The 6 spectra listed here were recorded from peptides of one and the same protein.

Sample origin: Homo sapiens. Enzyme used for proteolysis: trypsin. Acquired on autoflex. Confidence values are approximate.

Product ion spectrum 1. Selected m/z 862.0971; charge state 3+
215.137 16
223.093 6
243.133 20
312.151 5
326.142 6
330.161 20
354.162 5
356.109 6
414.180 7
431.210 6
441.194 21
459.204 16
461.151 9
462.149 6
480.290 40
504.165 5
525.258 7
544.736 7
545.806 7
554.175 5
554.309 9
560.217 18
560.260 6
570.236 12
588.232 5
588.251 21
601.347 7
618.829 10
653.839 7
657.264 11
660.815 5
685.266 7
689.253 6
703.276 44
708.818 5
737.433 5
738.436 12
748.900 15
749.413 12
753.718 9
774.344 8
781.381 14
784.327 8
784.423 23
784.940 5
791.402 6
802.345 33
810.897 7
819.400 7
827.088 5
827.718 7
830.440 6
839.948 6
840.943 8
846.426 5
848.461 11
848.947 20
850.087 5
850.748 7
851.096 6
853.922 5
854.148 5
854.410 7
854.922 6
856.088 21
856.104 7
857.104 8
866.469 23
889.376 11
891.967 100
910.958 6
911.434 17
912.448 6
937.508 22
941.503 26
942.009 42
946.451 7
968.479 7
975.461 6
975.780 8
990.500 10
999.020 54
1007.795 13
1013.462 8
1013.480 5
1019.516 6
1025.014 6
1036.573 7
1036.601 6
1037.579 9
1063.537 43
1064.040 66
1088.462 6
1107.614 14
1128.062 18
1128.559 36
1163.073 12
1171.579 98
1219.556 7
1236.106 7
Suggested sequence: LESEEDVSQAFLEAVAEEKPHVK (prob. 99%)
What each peak is: {"215.137": "a2", "243.133": "b2", "312.151": "b3-H2O", "330.161": "b3", "431.210": "a4", "441.194": "b4-H2O", "459.204": "b4", "461.151": "internal SEED", "480.290": "y4", "554.309": "y10++", "570.236": "b5-H2O", "588.251": "b5", "618.829": "y11++", "685.266": "b6-H2O", "703.276": "b6", "737.433": "y6", "748.900": "y13++", "774.344": "a7", "781.381": "y21+++", "784.327": "b7-H2O", "784.423": "y14++", "802.345": "b7", "839.948": "y15-NH3++", "848.461": "y15++", "856.088": "p-H2O+++", "866.469": "y7", "889.376": "b8", "891.967": "y16++", "937.508": "y8", "941.503": "y17++", "942.009": "y17++ M+1", "990.500": "y18-NH3++", "999.020": "y18++", "1036.573": "y9", "1037.579": "y9 M+1", "1063.537": "y19++", "1064.040": "y19++ M+1", "1088.462": "b10", "1107.614": "y10", "1128.062": "y20++", "1128.559": "y20++ M+1", "1163.073": "y21-NH3++", "1171.579": "y21++", "1236.106": "y22++"}

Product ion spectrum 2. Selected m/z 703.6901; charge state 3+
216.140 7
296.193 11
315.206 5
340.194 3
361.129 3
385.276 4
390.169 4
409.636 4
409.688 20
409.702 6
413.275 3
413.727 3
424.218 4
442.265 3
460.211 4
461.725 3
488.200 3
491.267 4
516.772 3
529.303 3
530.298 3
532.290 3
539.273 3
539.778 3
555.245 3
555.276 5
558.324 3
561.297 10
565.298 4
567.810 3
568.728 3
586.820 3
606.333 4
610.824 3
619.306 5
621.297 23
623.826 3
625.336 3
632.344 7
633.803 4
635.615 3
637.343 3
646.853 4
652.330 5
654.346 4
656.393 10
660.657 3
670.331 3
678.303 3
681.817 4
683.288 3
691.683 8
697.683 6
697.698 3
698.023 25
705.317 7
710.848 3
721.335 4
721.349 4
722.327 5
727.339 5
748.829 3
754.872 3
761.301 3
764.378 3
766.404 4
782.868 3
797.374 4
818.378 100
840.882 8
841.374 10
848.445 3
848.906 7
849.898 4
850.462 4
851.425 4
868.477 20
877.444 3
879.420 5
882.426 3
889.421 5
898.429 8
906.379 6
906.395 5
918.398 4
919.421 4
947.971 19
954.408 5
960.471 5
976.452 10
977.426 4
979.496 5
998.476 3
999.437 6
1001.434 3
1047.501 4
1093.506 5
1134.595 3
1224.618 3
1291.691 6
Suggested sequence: LTVVDKPDPPAGTPC(+57.02)ASDIR (prob. 99%)
What each peak is: {"296.193": "b3-H2O", "409.688": "y7++", "413.275": "b4", "424.218": "internal PPAGT", "442.265": "internal VVDK", "460.211": "y8++", "561.297": "y5", "586.820": "b12-H2O++", "621.297": "y12++", "637.343": "b13-H2O++", "656.393": "b6", "697.683": "p-H2O+++", "698.023": "p-NH3+++", "721.335": "y6", "727.339": "y14++", "782.868": "y15-NH3++", "818.378": "y7", "848.906": "y16++", "850.462": "b8-H2O", "868.477": "b8", "889.421": "y17-H2O++", "898.429": "y17++", "919.421": "y8", "947.971": "y18++", "976.452": "y9", "998.476": "y19++", "1047.501": "y10", "1291.691": "b13"}

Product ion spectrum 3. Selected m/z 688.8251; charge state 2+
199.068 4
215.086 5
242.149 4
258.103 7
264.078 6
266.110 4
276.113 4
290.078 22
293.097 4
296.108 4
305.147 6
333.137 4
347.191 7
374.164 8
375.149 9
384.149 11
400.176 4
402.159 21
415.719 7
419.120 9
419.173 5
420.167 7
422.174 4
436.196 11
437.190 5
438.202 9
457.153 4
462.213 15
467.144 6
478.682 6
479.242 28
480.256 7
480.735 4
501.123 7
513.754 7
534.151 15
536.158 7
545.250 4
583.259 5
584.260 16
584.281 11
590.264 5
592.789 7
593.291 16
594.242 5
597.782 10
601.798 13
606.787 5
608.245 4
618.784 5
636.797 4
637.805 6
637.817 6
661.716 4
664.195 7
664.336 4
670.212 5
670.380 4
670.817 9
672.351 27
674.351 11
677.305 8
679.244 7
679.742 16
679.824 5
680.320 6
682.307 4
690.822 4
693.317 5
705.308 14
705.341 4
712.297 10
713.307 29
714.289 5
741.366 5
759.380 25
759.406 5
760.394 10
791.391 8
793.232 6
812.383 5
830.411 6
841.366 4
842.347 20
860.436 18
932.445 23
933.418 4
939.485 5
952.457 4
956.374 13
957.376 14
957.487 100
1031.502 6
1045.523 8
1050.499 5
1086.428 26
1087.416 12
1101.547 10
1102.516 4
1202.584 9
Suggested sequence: SSTGSPTSPLN(+0.98)AEK (prob. 98%)
What each peak is: {"333.137": "b4", "347.191": "y3", "402.159": "b5-H2O", "420.167": "b5", "462.213": "y4", "479.242": "y9++", "513.754": "y10-H2O++", "592.789": "y12-H2O++", "593.291": "y12-NH3++", "601.798": "y12++", "636.797": "y13-NH3++", "672.351": "y6", "677.305": "a8", "679.824": "p-H2O++", "680.320": "p-NH3++", "705.308": "b8", "741.366": "y7-H2O", "759.380": "y7", "860.436": "y8", "939.485": "y9-H2O", "957.487": "y9", "1101.547": "y11", "1202.584": "y12"}

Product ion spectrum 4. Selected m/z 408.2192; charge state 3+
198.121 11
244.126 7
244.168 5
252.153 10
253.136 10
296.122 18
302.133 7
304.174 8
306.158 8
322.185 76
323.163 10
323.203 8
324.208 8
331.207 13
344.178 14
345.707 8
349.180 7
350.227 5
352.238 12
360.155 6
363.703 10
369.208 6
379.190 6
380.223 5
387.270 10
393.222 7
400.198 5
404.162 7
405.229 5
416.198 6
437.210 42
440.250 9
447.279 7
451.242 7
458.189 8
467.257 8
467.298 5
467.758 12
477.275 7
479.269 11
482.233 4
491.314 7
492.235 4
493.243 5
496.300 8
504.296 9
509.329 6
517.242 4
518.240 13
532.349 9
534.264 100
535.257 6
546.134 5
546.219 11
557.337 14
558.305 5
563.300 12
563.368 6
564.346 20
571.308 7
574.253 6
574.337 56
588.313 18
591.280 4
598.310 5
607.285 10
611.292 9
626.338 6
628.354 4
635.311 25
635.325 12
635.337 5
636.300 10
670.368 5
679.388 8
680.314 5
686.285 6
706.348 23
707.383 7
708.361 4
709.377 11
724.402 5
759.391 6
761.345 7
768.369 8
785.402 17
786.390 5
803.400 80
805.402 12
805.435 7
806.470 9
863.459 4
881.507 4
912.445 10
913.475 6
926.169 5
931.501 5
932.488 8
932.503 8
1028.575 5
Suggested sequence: PPPKPATPDFR (prob. 99%)
What each peak is: {"304.174": "y2-H2O", "322.185": "y2", "360.155": "internal PDF", "437.210": "y3", "451.242": "b9++", "517.242": "y4-NH3", "534.264": "y4", "563.300": "y10++", "635.311": "y5", "706.348": "y6", "803.400": "y7", "913.475": "y8-H2O", "931.501": "y8"}

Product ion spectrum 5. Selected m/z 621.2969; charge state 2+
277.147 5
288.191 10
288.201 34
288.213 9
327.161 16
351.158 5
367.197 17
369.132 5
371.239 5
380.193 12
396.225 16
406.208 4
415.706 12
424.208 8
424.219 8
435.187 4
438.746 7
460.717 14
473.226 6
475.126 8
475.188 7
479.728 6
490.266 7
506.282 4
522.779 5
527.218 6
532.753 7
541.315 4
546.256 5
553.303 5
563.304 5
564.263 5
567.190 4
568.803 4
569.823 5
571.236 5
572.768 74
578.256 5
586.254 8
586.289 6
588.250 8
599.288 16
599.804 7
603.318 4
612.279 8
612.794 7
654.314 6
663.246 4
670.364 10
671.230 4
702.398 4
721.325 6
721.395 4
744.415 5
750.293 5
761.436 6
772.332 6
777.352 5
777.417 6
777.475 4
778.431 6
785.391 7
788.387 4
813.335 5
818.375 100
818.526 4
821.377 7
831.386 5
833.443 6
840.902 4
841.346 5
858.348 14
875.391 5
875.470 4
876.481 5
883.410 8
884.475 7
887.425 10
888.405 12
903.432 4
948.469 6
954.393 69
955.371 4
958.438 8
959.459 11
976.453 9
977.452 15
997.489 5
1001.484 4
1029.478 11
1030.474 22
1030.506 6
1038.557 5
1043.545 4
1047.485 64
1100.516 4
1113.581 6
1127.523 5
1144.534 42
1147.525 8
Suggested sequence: PPAGTPC(+57.02)ASDIR (prob. 99%)
What each peak is: {"288.201": "y2", "396.225": "a5", "406.208": "b5-H2O", "424.219": "b5", "473.226": "y4-NH3", "479.728": "y9-H2O++", "490.266": "y4", "564.263": "y11-NH3++", "572.768": "y11++", "612.794": "p-NH3++", "721.325": "y6", "818.375": "y7", "954.393": "b10", "958.438": "y9-H2O", "976.453": "y9", "1029.478": "y10-H2O", "1030.474": "y10-NH3", "1047.485": "y10", "1127.523": "y11-NH3", "1144.534": "y11"}

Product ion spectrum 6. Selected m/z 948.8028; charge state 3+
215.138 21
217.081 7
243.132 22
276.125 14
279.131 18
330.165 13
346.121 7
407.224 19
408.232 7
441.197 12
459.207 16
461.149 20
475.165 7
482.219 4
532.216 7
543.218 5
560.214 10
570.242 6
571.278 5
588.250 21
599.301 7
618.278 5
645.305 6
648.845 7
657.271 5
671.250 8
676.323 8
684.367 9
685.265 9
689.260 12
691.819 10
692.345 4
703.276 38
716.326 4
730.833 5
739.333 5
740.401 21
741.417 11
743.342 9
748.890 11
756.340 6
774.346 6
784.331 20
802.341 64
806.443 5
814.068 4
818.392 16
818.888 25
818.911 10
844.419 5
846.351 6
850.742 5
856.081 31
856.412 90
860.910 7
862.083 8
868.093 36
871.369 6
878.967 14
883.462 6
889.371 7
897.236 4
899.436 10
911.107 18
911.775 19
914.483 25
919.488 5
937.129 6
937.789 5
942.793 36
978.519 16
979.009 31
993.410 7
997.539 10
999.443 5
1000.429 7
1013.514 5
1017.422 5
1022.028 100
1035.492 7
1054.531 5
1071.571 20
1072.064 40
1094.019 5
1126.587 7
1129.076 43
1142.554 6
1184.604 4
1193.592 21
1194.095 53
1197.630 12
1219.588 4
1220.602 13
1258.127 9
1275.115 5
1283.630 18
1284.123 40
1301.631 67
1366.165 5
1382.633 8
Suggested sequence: LESEEDVSQAFLEAVAEEKPHVKPY (prob. 99%)
What each peak is: {"215.138": "a2", "217.081": "internal ES", "243.132": "b2", "279.131": "y2", "330.165": "b3", "346.121": "internal ESE", "407.224": "y3", "441.197": "b4-H2O", "459.207": "b4", "461.149": "internal SEED", "475.165": "internal ESEE", "570.242": "b5-H2O", "588.250": "b5", "648.845": "y11++", "684.367": "y12++", "685.265": "b6-H2O", "703.276": "b6", "740.401": "y6", "748.890": "y13++", "774.346": "a7", "784.331": "b7-H2O", "802.341": "b7", "868.093": "y23+++", "871.369": "b8-H2O", "878.967": "y15++", "889.371": "b8", "911.107": "y24+++", "914.483": "y16++", "942.793": "p-H2O+++", "978.519": "y17++", "997.539": "y8", "1013.514": "y18-NH3++", "1017.422": "b9", "1022.028": "y18++", "1071.571": "y19++", "1072.064": "y19++ M+1", "1126.587": "y9", "1129.076": "y20++", "1184.604": "y21-H2O++", "1193.592": "y21++", "1194.095": "y21++ M+1", "1197.630": "y10", "1219.588": "b22++", "1258.127": "y22++", "1275.115": "b23-NH3++", "1283.630": "b23++", "1284.123": "b23++ M+1", "1301.631": "y23++", "1366.165": "y24++"}

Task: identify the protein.
Myosin light chain kinase, smooth muscle (MYLK, Q15746).